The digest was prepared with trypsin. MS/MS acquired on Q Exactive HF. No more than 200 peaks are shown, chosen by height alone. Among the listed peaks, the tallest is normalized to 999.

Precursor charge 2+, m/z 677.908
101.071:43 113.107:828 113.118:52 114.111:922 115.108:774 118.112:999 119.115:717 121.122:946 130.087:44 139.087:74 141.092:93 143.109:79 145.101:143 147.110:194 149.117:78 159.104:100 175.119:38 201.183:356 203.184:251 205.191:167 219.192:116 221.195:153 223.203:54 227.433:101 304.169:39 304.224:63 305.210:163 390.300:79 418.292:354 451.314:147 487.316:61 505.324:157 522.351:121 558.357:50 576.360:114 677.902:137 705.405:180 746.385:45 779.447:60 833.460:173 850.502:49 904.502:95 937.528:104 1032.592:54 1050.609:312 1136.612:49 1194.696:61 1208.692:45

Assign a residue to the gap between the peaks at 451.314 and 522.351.
Spacing 71.037 -> alanine (A), residue mass 71.037.

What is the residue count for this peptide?
Length: 7 residues.

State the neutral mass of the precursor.
It comes to 1353.801 Da, via (m/z − 1.00728) × 2.

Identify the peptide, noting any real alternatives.
[+304.2054]-LSAEQAK[+304.2054] 0.99

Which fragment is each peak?
ion	m/z
immonium Q	101.07
reporter	113.11
reporter	113.12
reporter	114.11
reporter	115.11
reporter	118.11
reporter	119.12
reporter	121.12
intact tag	305.21
a1	390.30
b1	418.29
y1	451.31
b2-18	487.32
b2	505.32
y2	522.35
b3-18	558.36
b3	576.36
precursor^2	677.90
b4	705.41
y4	779.45
b5	833.46
b6	904.50
y6	937.53